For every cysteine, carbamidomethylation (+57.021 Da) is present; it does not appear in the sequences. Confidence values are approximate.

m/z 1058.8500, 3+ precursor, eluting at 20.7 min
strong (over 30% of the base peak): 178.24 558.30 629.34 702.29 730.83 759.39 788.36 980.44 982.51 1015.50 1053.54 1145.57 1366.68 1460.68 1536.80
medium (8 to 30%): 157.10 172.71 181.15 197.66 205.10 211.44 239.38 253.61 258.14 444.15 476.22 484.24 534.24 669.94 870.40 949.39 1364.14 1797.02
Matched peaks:
558.30	y5
982.51	y9
1366.68	y13
980.44	b8-H2O
1536.80	y15
1053.54	y10
629.34	y6
870.40	b7
Putative peptide: QTQQQQQQQQQQQGLGQQAPQQAPSQAR - 0.90
PTMs: none
Molecular formula: C127H208N48O48
Calculated monoisotopic mass: 3173.5311 Da
Intensity explained: 34%
Organism: Mus musculus
Precursor neutral mass: 3173.528 Da
Order taken from the database: Q1-Q7, G14-L15, G16-Q18, P20-Q22, P24-R28

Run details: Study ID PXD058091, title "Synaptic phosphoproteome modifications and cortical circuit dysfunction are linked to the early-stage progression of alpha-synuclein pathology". Taxon: Mus musculus. Conditions of this sample: strain: C57; material: sensorimotor cortex homogenate; treatment: alpha-synuclein preformed fibrils; time: 3 months post-injection; extract: phosphopeptide enrichment (PolyMAC). Peptides were generated by digestion with trypsin. Instrument: Orbitrap Fusion Lumos, HCD.